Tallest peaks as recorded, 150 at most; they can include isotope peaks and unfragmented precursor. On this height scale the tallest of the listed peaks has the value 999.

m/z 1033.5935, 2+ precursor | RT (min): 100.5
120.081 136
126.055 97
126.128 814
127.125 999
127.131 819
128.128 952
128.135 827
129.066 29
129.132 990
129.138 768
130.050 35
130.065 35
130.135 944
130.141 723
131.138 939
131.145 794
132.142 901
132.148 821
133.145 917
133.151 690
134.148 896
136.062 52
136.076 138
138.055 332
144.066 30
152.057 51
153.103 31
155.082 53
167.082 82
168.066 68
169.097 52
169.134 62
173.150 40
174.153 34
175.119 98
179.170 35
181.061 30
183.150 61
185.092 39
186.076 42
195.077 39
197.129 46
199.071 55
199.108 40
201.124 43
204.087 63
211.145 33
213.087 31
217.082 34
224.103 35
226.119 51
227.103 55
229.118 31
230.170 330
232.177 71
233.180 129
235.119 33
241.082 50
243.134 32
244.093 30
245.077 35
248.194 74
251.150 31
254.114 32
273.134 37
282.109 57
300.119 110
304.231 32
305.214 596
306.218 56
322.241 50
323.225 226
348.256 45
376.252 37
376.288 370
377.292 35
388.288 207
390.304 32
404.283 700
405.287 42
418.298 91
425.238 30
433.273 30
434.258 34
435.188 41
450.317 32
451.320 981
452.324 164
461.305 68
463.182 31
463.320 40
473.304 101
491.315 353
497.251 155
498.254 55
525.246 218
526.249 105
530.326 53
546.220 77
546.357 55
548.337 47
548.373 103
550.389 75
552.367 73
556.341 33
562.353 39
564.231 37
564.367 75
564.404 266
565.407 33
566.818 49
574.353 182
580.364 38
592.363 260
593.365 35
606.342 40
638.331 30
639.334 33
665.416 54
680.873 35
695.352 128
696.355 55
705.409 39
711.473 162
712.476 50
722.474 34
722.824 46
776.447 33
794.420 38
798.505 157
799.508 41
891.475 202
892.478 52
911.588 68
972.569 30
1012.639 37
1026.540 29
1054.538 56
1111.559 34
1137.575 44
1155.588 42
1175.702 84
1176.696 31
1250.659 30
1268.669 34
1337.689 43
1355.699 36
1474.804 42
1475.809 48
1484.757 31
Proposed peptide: (+304.21)-VSTPSDYTLSFLK(+304.21) [near certain]
Intensity explained: 79%
Taxon: Mus musculus
Order not fixed by the main ion series: P4-S5
Fragment annotation: {"120.081": "imm(F)", "126.128": "reporter", "127.125": "reporter", "127.131": "reporter", "128.128": "reporter", "128.135": "reporter", "129.132": "reporter", "129.138": "reporter", "130.135": "reporter", "130.141": "reporter", "131.138": "reporter", "131.145": "reporter", "132.142": "reporter", "132.148": "reporter", "133.145": "reporter", "133.151": "reporter", "134.148": "reporter", "136.076": "imm(Y)", "167.082": "internal PS-H2O", "185.092": "internal PS", "199.108": "internal TP", "201.124": "internal LS", "282.109": "internal PSD-H2O", "300.119": "internal PSD", "305.214": "cleaved tag", "306.218": "cleaved tag 13C", "376.288": "a(1)", "377.292": "a(1) 13C", "404.283": "b(1)", "405.287": "b(1) 13C", "451.320": "y(1)", "452.324": "y(1) 13C", "463.182": "internal PSDY", "463.320": "a(2)", "473.304": "b(2)-H2O", "491.315": "b(2)", "564.231": "internal PSDYT", "564.367": "a(3)", "564.404": "y(2)", "565.407": "y(2) 13C", "574.353": "b(3)-H2O", "592.363": "b(3)", "593.365": "b(3) 13C", "680.873": "y(9)-NH3++", "711.473": "y(3)", "712.476": "y(3) 13C", "776.447": "b(5)", "798.505": "y(4)", "799.508": "y(4) 13C", "891.475": "b(6)", "892.478": "b(6) 13C", "911.588": "y(5)", "1012.639": "y(6)", "1026.540": "a(7)", "1054.538": "b(7)", "1137.575": "b(8)-H2O", "1155.588": "b(8)", "1175.702": "y(7)", "1176.696": "y(7) 13C", "1250.659": "b(9)-H2O", "1268.669": "b(9)", "1337.689": "b(10)-H2O", "1355.699": "b(10)", "1474.804": "y(10)", "1475.809": "y(10) 13C", "1484.757": "b(11)-H2O"}

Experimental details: The biological source of the sample is Mus musculus. Recorded for this sample: run type: fraction series; material: leukemia cells from xenograft; health: CRLF2-rearranged Ph-like B-cell acute lymphoblastic leukemia; treatment: ruxolitinib in vivo; extract: TiO2 phosphopeptide enrichment; mixed channels: ruxolitinib 0, 3, 7, 28, 56 days in two xenograft models; fraction: 20. The digestion used trypsin. The instrument was Q Exactive HF, and the fragmentation method was HCD.